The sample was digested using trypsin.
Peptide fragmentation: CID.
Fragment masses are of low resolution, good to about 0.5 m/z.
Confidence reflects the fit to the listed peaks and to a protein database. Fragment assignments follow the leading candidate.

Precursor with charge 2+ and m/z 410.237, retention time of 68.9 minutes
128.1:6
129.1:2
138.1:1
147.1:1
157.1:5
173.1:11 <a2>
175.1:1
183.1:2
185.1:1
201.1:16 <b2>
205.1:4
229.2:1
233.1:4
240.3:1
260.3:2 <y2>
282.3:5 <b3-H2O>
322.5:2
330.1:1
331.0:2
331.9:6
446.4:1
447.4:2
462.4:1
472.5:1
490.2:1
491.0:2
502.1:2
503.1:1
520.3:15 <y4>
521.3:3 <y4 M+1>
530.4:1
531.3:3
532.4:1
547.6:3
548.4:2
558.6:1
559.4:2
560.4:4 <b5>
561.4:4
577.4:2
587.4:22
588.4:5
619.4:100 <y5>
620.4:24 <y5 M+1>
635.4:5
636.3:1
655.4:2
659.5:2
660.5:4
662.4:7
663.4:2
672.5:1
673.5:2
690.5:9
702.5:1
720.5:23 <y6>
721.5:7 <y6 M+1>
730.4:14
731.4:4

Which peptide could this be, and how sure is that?
VTVEMLK (98%)

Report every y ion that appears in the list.
y2, y4, y5 and y6.

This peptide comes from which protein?
Phosphoenolpyruvate carboxylase (B9G79_13365, A0A1Z3NAL3, Bdellovibrio bacteriovorus), residues 85 to 91.